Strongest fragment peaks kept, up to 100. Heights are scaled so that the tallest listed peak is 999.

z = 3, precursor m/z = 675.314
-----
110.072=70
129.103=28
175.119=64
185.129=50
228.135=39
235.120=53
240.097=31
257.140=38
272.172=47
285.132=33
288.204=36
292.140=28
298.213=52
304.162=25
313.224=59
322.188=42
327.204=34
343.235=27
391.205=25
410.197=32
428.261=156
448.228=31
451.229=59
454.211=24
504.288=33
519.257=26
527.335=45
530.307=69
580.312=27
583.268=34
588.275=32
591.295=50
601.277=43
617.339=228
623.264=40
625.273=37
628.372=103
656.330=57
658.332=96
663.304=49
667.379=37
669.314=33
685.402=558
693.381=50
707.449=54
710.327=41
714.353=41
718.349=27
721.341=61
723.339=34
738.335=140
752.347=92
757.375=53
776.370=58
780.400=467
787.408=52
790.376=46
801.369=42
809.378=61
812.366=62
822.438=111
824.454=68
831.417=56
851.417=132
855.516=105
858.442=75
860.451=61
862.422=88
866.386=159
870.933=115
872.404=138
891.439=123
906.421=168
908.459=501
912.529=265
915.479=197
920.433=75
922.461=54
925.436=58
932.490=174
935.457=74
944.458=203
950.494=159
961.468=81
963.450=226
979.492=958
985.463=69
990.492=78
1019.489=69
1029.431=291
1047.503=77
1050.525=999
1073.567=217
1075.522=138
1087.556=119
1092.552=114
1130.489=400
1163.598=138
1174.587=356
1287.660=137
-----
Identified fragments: {"175.119": "y1 +R", "322.188": "y2 +F", "451.229": "y3 +E", "752.347": "y5 +WD", "866.386": "y6 +N", "1029.431": "y7 +Y", "1130.489": "y8 +T", "235.120": "b2 +HP", "292.140": "b3 +G", "656.330": "b7", "757.375": "b8 +T", "625.273": "y9-H2O^2+", "669.314": "precursor-H2O^3+", "110.072": "immonium H"}
Sequence: HPGHVGATHTYNWDEFR (90%)
Calculated mass: 2022.9085 Da
Matched intensity: 12%
Protein: Heat shock protein HSP21 (BN1205_096720, A0A0F7VA04)
Position in protein: 23-39
Observed mass: 2022.920 Da
Order taken from the database: H1-P2, H4-A7, W13-D14
Probable co-eluting peptide: HFGSATHLSHQELYELR, 3+, precursor 675.67. Ions: y2 288.204, y4 580.312, b6 601.277, b7 738.335, y6 822.438, b8 851.417, y7 950.494, y8 1087.556, y9 1174.587

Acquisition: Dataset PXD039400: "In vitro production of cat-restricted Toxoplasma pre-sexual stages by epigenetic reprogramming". Organisms in this study: Homo sapiens and Toxoplasma gondii RH. The sample: strain: RH AP2XII-1 mAID / AP2XI-2 mAID; material: infected human foreskin fibroblast cells; genotype: AP2XII-1 and AP2XI-2 conditional double knockdown (auxin-inducible degron); treatment: indole-3-acetic acid (AP2 depletion); time: 48 h; medium: DMEM with 10% fetal bovine serum. Digestion protease: trypsin. Instrument = Q Exactive HF.